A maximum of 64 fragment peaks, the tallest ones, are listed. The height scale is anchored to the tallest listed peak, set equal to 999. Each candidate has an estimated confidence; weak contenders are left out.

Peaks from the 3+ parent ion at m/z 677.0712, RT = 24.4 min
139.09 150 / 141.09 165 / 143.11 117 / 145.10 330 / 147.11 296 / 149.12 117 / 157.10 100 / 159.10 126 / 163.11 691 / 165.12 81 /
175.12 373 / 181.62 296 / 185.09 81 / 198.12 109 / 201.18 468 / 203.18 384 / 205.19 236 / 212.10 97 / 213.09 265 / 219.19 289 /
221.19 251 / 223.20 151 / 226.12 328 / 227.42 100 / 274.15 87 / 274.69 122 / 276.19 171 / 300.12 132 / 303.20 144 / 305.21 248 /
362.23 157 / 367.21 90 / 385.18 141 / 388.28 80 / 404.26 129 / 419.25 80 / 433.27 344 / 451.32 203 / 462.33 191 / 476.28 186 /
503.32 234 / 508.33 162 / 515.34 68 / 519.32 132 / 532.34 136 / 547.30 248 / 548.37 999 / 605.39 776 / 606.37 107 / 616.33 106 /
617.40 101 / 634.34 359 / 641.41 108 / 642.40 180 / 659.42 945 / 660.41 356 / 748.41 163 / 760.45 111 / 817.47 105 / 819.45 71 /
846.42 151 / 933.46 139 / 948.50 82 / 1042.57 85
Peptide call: (itraq8)-QVTDAETK(itraq8)PK(itraq8) [99%]
Modifications: an iTRAQ 8-plex tag on the N-terminus, an iTRAQ 8-plex tag on K8 and an iTRAQ 8-plex tag on K10
Calculated mass: 2028.1983 Da
Precursor mass error: -3.2 ppm
Bond coverage: 7 of 9
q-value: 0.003
Species: Capra hircus
Precursor neutral mass: 2028.192 Da
Order taken from the database: T3-D4, T7-K8
Peak assignments:
548.37 y2
605.39 a3
433.27 b1
451.32 y1
748.41 b4
532.34 b2
274.69 y2^2
760.45 internal-ETK(itraq8)P
948.50 b6
819.45 b5

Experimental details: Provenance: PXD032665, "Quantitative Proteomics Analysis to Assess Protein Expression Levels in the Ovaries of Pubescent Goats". Species: Capra hircus. The sample: strain: Anhui white goat; material: ovary; itraq mix: prepubertal and pubertal ovaries. Digestion: trypsin. MS/MS acquired on Q Exactive HF.